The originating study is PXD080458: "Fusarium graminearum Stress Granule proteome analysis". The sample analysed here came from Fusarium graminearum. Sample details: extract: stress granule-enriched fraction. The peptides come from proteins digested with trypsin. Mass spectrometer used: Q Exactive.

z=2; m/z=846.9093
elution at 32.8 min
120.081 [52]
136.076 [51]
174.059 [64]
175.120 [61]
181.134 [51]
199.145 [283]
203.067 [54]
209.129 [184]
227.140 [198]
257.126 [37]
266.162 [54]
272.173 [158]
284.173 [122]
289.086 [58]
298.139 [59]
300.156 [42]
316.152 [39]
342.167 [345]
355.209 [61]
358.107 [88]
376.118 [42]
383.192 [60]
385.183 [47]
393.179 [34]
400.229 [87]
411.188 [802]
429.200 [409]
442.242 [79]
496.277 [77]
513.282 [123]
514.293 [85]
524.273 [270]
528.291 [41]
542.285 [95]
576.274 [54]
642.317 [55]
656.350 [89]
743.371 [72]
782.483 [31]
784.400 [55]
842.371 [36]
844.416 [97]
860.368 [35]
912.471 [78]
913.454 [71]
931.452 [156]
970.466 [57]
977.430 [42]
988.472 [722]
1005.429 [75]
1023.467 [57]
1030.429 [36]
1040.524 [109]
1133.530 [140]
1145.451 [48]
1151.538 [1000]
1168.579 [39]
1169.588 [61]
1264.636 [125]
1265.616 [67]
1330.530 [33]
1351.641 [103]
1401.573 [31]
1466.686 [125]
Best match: [Acetyl]-ALDSIYGSTTEASAHK
Reliability: probable
Monoisotopic mass: 1691.8002 Da | Mass error: +2.2 ppm | Neutral mass: 1691.804 Da
Peak labels:
mz,ion
136.076,imm(Y)
199.145,a2
203.067,internal-DS
209.129,b2-H2O
227.140,b2
266.162,y2-H2O
284.173,y2
298.139,internal-LDS-H2O
316.152,internal-LDS
342.167,b3
355.209,y3
411.188,b4-H2O
429.200,b4
442.242,y4
513.282,y5
514.293,a5
524.273,b5-H2O
542.285,b5
576.274,y11^2+
642.317,y6
743.371,y7
844.416,y8
931.452,y9
970.466,y10-H2O
988.472,y10
1133.530,y11-H2O
1151.538,y11
1351.641,y13
1466.686,y14